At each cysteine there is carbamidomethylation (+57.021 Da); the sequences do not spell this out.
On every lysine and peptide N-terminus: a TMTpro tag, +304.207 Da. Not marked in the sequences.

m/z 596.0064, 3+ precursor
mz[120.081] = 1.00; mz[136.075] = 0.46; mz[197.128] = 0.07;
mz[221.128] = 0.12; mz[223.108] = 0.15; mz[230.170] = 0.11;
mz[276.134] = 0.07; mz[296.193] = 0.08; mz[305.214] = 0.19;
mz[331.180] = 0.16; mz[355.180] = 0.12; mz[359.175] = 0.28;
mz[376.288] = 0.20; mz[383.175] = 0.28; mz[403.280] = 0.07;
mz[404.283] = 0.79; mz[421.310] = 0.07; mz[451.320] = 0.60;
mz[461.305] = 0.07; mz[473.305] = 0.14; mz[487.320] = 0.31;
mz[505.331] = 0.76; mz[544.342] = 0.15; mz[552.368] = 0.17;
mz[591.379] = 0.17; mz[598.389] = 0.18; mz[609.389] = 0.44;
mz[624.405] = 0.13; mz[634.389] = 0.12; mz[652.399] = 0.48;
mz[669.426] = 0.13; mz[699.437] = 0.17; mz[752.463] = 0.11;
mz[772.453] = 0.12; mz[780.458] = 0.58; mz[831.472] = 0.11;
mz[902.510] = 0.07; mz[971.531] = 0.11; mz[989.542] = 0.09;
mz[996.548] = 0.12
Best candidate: VTFQFSYGTK [99%]
Modified residues: only the fixed ones
Formula: C72[13C]14H130N14[15N]4O22
Bond coverage: 8 of 9
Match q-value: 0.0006
From protein: Sorting and assembly machinery component 50 homolog (SAMM50, Q9Y512)
Protein's organism: Homo sapiens
Observed mass: 1784.997 Da
Order not shown by the fragments: F5-S6
Ion assignments:
immonium F 120.081
immonium Y 136.075
internal FQ 276.134
y3-18^2 296.193
cleaved tag 305.214
a1 376.288
b1 404.283
y1 451.320
b2-18 487.320
b2 505.331
y2 552.368
y3-18 591.379
y3 609.389
a3 624.405
b3-18 634.389
b3 652.399
a4 752.463
y4 772.453
b4 780.458
b6-18 996.548

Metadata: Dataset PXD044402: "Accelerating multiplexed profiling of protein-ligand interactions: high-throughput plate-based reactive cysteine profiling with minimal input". In terms of species, the sample is from Homo sapiens. Sample conditions: strain: HEK293T; material: cell lysate; extract: DBIA-labelled cysteine peptides, streptavidin enrichment. Digestion: trypsin. The instrument was Orbitrap Eclipse, and the fragmentation method was HCD.